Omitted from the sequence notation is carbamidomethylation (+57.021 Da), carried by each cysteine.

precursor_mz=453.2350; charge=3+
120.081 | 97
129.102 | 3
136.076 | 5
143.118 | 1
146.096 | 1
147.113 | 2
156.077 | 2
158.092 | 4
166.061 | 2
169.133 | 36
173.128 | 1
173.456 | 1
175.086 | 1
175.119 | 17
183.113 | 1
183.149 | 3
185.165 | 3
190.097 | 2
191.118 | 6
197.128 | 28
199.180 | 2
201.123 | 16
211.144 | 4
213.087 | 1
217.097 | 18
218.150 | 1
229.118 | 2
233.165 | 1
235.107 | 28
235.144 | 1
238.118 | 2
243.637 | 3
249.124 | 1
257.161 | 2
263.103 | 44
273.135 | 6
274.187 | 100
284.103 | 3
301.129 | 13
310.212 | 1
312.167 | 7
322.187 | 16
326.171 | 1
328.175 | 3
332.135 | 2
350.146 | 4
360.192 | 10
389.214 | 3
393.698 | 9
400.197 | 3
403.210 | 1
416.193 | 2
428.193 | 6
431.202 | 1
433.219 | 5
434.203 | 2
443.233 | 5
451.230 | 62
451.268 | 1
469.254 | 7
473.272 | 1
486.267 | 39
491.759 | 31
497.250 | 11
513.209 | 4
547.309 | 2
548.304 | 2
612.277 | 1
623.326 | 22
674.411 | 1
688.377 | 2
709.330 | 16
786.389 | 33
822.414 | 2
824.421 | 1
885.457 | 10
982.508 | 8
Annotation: 120.081 = imm(F) | 136.076 = imm(Y) | 158.092 = y1-NH3 | 169.133 = PV-CO internal | 175.119 = y1 | 183.149 = IP-CO internal | 197.128 = PV internal | 201.123 = DI-CO internal | 211.144 = IP internal | 213.087 = PD internal | 229.118 = DI internal | 235.107 = a2 | 243.637 = y4^2 | 257.161 = y2-NH3 | 263.103 = b2 | 273.135 = YH-CO internal | 274.187 = y2 | 301.129 = YH internal | 310.212 = IPV internal | 312.167 = y5^2 | 326.171 = DIP internal | 328.175 = y8^3 | 350.146 = HPD internal | 360.192 = PVY internal | 389.214 = y3 | 393.698 = y6^2 | 400.197 = VYH internal | 443.233 = y7^2 | 486.267 = y4 | 491.759 = y8^2 | 497.250 = PVYH internal | 513.209 = YHPD internal | 548.304 = y9^2 | 623.326 = y5 | 709.330 = PVYHPD internal | 786.389 = y6 | 885.457 = y7 | 982.508 = y8
Proposed sequence: FDIPVYHPDVR
Probability correct: 99%
Mods: none | Elemental formula: C64H92N16O17 | Calculated mass: 1356.6826 Da | Backbone bonds with an ion: 9 of 10 | From protein: Dipeptidyl carboxypeptidase (dcp, P24171) | Observed mass: 1356.683 Da

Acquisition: Sampled organism(s): Escherichia coli. The peptides result from digestion with trypsin. The peptide ions were fragmented by HCD; the mass spectrometer was Orbitrap Fusion.